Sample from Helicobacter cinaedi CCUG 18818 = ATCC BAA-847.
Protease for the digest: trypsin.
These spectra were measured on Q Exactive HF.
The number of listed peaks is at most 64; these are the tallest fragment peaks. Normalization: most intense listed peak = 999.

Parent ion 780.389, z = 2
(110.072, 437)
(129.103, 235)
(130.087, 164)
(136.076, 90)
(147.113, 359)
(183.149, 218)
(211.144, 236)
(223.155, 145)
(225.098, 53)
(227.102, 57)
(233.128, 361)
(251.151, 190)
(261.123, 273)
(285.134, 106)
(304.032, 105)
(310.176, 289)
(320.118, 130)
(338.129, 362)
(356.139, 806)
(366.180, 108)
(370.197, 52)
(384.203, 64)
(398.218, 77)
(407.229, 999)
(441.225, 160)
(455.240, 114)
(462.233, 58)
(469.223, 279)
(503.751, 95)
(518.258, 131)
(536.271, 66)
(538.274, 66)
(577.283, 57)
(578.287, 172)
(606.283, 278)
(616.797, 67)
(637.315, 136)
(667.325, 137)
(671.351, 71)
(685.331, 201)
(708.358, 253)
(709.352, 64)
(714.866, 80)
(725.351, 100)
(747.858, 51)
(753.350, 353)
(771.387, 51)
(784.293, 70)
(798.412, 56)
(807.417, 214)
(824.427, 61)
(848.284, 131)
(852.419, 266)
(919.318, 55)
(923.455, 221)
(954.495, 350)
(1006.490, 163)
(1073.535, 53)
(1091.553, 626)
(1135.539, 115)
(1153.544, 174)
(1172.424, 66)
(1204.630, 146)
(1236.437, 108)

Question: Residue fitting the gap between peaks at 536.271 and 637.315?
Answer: The residue matching the gap of 101.044 is threonine (T), residue mass 101.048.

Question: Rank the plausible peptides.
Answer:
1. MSHLHFVATEPYK, 0.99

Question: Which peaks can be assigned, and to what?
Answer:
110.072,imm H
129.103,y1-H2O
130.087,y1-NH3
136.076,imm Y
147.113,y1
223.155,HL-CO internal
225.098,SH internal
227.102,EP internal
233.128,PY-CO internal
251.151,HL internal
261.123,PY internal
285.134,HF internal
310.176,y2
338.129,b3-H2O
356.139,b3
384.203,HFV internal
398.218,LHF internal
407.229,y3
441.225,a4
455.240,HFVA internal
462.233,b8^2
469.223,b4
503.751,b9-H2O^2
518.258,y4-H2O
536.271,y4
578.287,a5
606.283,b5
616.797,b11-H2O^2
637.315,y5
671.351,y11^2
708.358,y6
714.866,y12^2
725.351,a6
753.350,b6
771.387,prec-H2O^2
807.417,y7
824.427,a7
852.419,b7
923.455,b8
954.495,y8
1006.490,b9-H2O
1073.535,y9-H2O
1091.553,y9
1135.539,b10-H2O
1153.544,b10
1204.630,y10

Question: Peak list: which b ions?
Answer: b3, b4, b5, b6, b7, b8 and b10.

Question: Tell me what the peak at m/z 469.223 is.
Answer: The annotation at m/z 469.223 is b4, which stands for the first 4 residues (MSHL), charge 1+.

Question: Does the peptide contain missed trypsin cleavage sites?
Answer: None present.